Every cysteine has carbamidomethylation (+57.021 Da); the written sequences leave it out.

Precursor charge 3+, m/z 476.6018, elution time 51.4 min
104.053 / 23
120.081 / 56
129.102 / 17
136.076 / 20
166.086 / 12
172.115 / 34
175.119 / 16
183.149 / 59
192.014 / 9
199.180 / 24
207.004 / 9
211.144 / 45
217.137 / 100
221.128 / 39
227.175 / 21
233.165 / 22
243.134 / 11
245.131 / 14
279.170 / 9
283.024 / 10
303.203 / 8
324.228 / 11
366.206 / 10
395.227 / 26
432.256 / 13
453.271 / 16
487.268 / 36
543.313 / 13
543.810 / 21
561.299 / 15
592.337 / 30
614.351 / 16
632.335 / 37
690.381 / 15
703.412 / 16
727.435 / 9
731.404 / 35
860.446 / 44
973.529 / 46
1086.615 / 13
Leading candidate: MLPLLEVAEKER
P(correct): 99%
Chemical formula: C63H110N16O19S | Calculated monoisotopic mass: 1426.7854 Da | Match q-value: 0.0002 | Source protein: Olfactomedin-like protein 3 (OLFML3, Q9NRN5) | Position in protein: 62-73 | Protein's organism: Homo sapiens | Residues whose order the peaks leave open: M1-L2, K10-E11
Assigned peaks: M immonium at 104.053, y1+ at 175.119, int(LP-CO) at 183.149, int(LL-CO) at 199.180, int(LP) at 211.144, a2+ at 217.137, int(LL) at 227.175, int(LE) at 243.134, b2+ at 245.131, int(LPL) at 324.228, y6++ at 366.206, y10+++ at 395.227, y3+ at 432.256, int(PLLE) at 453.271, y8++ at 487.268, y9++ at 543.810, y4+ at 561.299, y10++ at 592.337, y5+ at 632.335, y6+ at 731.404, y7+ at 860.446, y8+ at 973.529, y9+ at 1086.615

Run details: In terms of species, the sample is from Homo sapiens. Experimental condition: material: dermis (de-epithelialized skin); extract: 0.5 M sodium chloride (loosely bound ECM fraction). Proteins were proteolysed with trypsin. Tandem mass spectra were obtained on Q Exactive.